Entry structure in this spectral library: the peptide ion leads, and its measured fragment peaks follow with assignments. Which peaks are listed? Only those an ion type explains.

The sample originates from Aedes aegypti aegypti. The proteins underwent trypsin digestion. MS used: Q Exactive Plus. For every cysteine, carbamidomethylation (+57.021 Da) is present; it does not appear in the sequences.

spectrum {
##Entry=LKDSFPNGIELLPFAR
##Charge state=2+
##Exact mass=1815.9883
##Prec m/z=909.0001
120.081 (87) [F immonium]  175.119 (66) [y_1]  225.160 (19) [b_2-17]  242.186 (99) [b_2]  244.129 (47) [internal KD]
246.155 (18) [y_2]  332.124 (61) [internal DSF-18]  339.203 (24) [b_3-18]  350.133 (37) [internal DSF]  357.212 (94) [b_3]
382.207 (19) [internal PNGI]  426.233 (21) [b_4-18]  444.244 (52) [b_4]  473.251 (34) [y_4-17]  478.229 (77) [internal KDSF]
490.277 (294) [y_4]  563.318 (111) [a_5]  573.303 (62) [b_5-18]  591.313 (149) [b_5]  603.361 (80) [y_5]
613.846 (41) [y_11^2]  624.336 (25) [internal PNGIEL]  687.383 (19) [y_12^2]  687.883 (23) [y_12^2 13C]  716.444 (83) [y_6]
845.487 (134) [y_7]  852.456 (51) [y_15^2]  852.959 (66) [y_15^2 13C]  900.492 (36) [p-17^2]  958.573 (44) [y_8]
972.509 (23) [b_9]  1015.591 (102) [y_9]  1129.633 (74) [y_10]  1208.673 (20) [y_11-18]  1209.663 (48) [y_11-17]
1214.649 (20) [b_11]  1226.688 (999) [y_11]  1327.719 (27) [b_12]  1373.758 (79) [y_12]  1460.787 (104) [y_13]
1575.816 (170) [y_14]
}
ID confidence: 0.99

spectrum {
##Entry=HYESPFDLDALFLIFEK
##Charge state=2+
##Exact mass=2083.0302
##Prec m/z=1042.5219
110.071 (722) [H immonium]  120.081 (325) [F immonium]  129.102 (122) [y_1-18]  130.086 (91) [y_1-17]  136.076 (109) [Y immonium]
147.113 (215) [y_1]  233.164 (54) [internal LF-28]  249.123 (38) [internal FE-28]  258.144 (146) [y_2-18]  261.159 (95) [internal LF]
273.134 (664) [a_2]  276.155 (162) [y_2]  277.118 (54) [internal FE]  293.113 (55) [internal YE]  301.129 (999) [b_2]
360.154 (81) [internal PFD]  374.244 (46) [internal LFL]  380.145 (49) [internal YES]  412.161 (499) [b_3-18]  423.223 (481) [y_3]
430.171 (209) [b_3]  489.207 (39) [a_4]  495.222 (59) [b_8^2]  499.193 (152) [b_4-18]  517.203 (278) [b_4]
536.307 (225) [y_4]  552.734 (113) [b_9^2]  588.255 (352) [b_10^2]  644.795 (194) [b_11^2]  649.391 (162) [y_5]
659.299 (47) [internal PFDLDA]  718.328 (109) [b_12^2]  761.321 (53) [b_6]  774.870 (40) [b_13^2]  796.460 (167) [y_6]
876.351 (165) [b_7]  909.545 (62) [y_7]  980.581 (104) [y_8]  989.442 (59) [b_8]  1095.608 (72) [y_9]
1104.462 (113) [b_9]  1175.498 (227) [b_10]  1208.692 (95) [y_10]  1288.581 (211) [b_11]  1323.725 (45) [y_11]
1435.651 (156) [b_12]  1548.732 (165) [b_13]  1567.838 (191) [y_13]  1654.873 (124) [y_14]  1661.821 (96) [b_14]
1783.917 (125) [y_15]
}
ID confidence: 0.99

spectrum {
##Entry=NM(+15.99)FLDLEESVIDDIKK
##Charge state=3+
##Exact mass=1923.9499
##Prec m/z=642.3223
102.055 (596) [E immonium]  120.081 (371) [F immonium]  129.102 (441) [y_1-18]  130.086 (96) [y_1-17]  147.113 (183) [y_1]
159.113 (150) [internal SV-28]  187.107 (77) [internal SV]  198.087 (99) [b_2-64]  201.123 (210) [internal LD-28]  229.118 (180) [internal LD]
233.164 (239) [internal FL-28]  242.186 (79) [internal IK]  243.133 (96) [internal LE]  245.058 (107) [b_2-17]  259.092 (101) [internal EE]
261.159 (89) [internal FL]  262.085 (638) [b_2]  275.207 (290) [y_2]  344.145 (255) [internal IDD]  345.154 (96) [b_3-64]
358.161 (76) [internal DLE]  366.218 (124) [y_6^2]  376.186 (197) [internal FLD]  388.291 (188) [y_3]  409.153 (249) [b_3]
429.234 (93) [internal ESVI]  457.228 (80) [internal IDDI]  459.269 (82) [y_8^2]  503.318 (201) [y_4]  514.783 (85) [y_9-18^2]
522.238 (103) [b_4]  618.345 (555) [y_5]  637.263 (347) [b_5]  644.850 (84) [y_11^2]  686.349 (62) [b_6-64]
702.366 (132) [y_12^2]  722.356 (63) [a_6]  731.428 (999) [y_6]  733.322 (62) [b_6-17]  750.344 (188) [b_6]
758.907 (101) [y_13^2]  830.497 (301) [y_7]  879.389 (126) [b_7]  917.529 (542) [y_8]  1028.563 (93) [y_9-18]
1046.571 (347) [y_9]  1157.603 (63) [y_10-18]  1175.614 (178) [y_10]  1403.725 (96) [y_12]
}
ID confidence: 0.99